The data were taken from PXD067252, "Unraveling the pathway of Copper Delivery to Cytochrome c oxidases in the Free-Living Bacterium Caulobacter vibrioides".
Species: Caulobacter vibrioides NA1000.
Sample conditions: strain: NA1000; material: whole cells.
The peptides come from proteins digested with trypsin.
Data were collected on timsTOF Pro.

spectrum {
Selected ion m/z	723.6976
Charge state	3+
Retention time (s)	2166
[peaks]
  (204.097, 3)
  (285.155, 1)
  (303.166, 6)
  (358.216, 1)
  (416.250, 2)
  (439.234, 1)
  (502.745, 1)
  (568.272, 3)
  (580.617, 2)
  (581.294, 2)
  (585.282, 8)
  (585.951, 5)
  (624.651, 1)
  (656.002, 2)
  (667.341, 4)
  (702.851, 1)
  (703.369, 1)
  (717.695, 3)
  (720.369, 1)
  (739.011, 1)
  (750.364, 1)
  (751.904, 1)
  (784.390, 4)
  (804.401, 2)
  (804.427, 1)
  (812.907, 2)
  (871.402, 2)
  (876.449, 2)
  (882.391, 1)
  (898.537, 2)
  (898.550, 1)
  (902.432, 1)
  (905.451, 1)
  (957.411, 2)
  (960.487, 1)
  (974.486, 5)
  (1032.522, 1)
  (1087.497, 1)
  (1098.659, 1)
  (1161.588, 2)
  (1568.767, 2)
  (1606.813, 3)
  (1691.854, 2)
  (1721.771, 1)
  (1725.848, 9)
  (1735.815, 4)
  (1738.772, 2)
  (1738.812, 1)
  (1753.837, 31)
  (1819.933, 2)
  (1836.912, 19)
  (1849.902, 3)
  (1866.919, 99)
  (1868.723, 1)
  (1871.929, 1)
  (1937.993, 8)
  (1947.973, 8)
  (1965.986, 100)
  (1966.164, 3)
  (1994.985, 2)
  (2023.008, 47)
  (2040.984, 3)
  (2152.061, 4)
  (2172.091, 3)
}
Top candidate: KFYEVHAERPFYGELVGQ (prob. 99%)
PTMs: none
Formula: C102H145N25O28
Calculated mass: 2168.0691 Da
Intensity explained: 81%
Bond coverage: 13 of 17
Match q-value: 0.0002
Protein match: Nucleoside diphosphate kinase (ndk, B8GW43)
Organism: Caulobacter vibrioides
Neutral mass: 2168.071 Da
Residues the ladder does not order: F2-Y3, A7-E8, R9-F11
Labelled peaks:
204.097 y2
303.166 y3
416.250 y4
2040.984 y17
439.234 b3
568.272 b4
667.341 b5
804.401 b6
502.745 b8^2
702.851 b11^2
784.390 b12^2
812.907 b13^2
1753.837 b14
1866.919 b15
1965.986 b16
2023.008 b17
285.155 y3-H2O
585.282 y6-NH3
1735.815 b14-H2O
1849.902 b15-NH3
1947.973 b16-H2O
974.486 b16-H2O^2
1725.848 a14
1937.993 a16
717.695 prec-H2O^3